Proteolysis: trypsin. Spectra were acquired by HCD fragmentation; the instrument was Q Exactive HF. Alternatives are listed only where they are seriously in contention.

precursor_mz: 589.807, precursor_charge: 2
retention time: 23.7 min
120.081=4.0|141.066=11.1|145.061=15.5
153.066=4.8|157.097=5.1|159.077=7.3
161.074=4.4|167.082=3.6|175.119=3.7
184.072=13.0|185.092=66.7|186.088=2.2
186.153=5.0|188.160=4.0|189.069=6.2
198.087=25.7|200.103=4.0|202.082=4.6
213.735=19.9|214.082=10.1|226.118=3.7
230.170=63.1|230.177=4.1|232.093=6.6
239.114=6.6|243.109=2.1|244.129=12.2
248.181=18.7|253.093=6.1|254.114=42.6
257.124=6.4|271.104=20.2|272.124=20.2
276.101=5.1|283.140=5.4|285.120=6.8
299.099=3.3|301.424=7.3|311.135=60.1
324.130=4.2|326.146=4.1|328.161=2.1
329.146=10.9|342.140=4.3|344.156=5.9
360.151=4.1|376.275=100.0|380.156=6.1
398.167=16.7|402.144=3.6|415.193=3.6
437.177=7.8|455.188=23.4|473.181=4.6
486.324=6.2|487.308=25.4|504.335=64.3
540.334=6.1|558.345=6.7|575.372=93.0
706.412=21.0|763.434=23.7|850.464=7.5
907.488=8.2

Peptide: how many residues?
The peptide is 10 residues long.

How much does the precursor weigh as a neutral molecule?
1177.599 Da [(m/z − 1.00728) × 2].

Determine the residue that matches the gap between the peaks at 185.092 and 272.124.
The distance between the peaks is 87.032, which fits the residue mass of serine (S), 87.032.

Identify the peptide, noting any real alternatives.
(+42.01)-AASGSGMAQK(+229.16)
Confidence: confident, 99%

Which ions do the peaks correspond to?
141.066 -> internal AS-H2O; 145.061 -> internal SG; 157.097 -> a2; 159.077 -> internal AS; 161.074 -> internal GM-CO; 167.082 -> b2-H2O; 184.072 -> internal GSG-H2O; 185.092 -> b2; 189.069 -> internal GM; 200.103 -> internal AQ; 202.082 -> internal GSG; 214.082 -> internal SGS-H2O; 230.170 -> tag ion; 232.093 -> internal SGS; 244.129 -> a3; 254.114 -> b3-H2O; 272.124 -> b3; 276.101 -> internal SGM; 311.135 -> b4-H2O; 329.146 -> b4; 376.275 -> y1; 398.167 -> b5-H2O; 455.188 -> b6-H2O; 486.324 -> y2-H2O; 487.308 -> y2-NH3; 504.335 -> y2; 558.345 -> y3-NH3; 575.372 -> y3; 706.412 -> y4; 763.434 -> y5; 850.464 -> y6; 907.488 -> y7

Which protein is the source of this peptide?
COP9 signalosome complex subunit 5 (Cops5, O35864), residues 2 to 11.

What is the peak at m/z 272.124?
m/z 272.124 is b3: the first 3 residues (AAS), charge 1+.